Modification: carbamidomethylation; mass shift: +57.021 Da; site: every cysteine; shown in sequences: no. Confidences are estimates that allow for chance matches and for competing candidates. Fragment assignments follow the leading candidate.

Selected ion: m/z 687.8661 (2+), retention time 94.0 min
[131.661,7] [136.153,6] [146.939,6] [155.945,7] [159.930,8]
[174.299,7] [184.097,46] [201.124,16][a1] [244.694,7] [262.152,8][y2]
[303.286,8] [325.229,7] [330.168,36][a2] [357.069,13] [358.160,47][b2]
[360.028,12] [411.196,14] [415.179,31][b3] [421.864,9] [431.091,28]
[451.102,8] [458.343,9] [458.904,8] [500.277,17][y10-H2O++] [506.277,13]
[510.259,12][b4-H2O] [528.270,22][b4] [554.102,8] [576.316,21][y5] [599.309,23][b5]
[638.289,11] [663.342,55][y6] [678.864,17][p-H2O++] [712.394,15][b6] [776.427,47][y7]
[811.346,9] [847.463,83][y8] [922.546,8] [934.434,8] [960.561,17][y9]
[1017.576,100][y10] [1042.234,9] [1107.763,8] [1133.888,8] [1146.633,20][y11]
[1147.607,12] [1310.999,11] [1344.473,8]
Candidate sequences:
1. K[Succinyl]EGLALSSNISR	0.90
Mods: succinylation on K1 | Monoisotopic mass: 1373.7151 Da | Error: +1.9 ppm | Intensity explained: 64% | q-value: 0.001 | Source protein: Cytochrome b-c1 complex subunit 1, mitochondrial (COR1, P07256) | Taxon: Saccharomyces cerevisiae | Neutral mass: 1373.718 Da | Order taken from the database: S8-I10, S11-R12

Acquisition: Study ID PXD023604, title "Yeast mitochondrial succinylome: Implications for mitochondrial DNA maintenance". The biological source of the sample is Saccharomyces cerevisiae. Mitoplast proteins acetone-precipitated, reduced, alkylated, trypsin-digested, oxidised with H2O2, C18 SPE; 5% kept for protein background, 95% enriched with anti-succinyllysine antibody resin; LC-MS/MS on LTQ Orbitrap Elite. Conditions of this sample: material: mitochondria (mitoplasts); genotype: wild type; extract: anti-succinyllysine enrichment. Cleaved with trypsin. The fragmentation method was HCD, and the measurements were made on LTQ Orbitrap Elite.